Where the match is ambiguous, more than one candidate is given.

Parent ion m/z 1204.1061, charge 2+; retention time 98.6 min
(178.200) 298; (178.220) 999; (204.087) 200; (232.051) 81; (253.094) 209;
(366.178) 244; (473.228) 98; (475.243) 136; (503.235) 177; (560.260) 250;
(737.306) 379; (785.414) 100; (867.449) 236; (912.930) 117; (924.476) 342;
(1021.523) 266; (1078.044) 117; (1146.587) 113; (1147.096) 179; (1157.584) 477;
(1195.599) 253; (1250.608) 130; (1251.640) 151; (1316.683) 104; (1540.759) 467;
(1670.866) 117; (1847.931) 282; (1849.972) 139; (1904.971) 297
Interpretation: DHLHGPPLPQGTPPLLPMSC(+57.02)SR (90%)
Monoisotopic mass: 2406.1937 Da
Mass error: +1.7 ppm
Intensity explained: 65%
Bonds covered: 8 of 21
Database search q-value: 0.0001
Ion assignments: 737.306 -> y6+, 1157.584 -> y10+, 1540.759 -> y14+, 1847.931 -> y17+, 924.476 -> y17++, 1904.971 -> y18+, 1021.523 -> y19++, 1078.044 -> y20++, 1146.587 -> y21++, 253.094 -> b2+, 366.178 -> b3+, 503.235 -> b4+, 560.260 -> b5+, 867.449 -> b8+, 1250.608 -> b12+, 475.243 -> a4+, 1195.599 -> precursor-NH3++, 1147.096 -> y21++ isotope

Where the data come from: This sample is of Macaca mulatta origin. Recorded for this sample: material: depleted plasma; health: cortical injury of primary motor cortex; time: 14 days after injury (before second infusion). The digest was prepared with trypsin. Fragmentation was carried out by HCD, with Orbitrap Fusion Lumos as the instrument.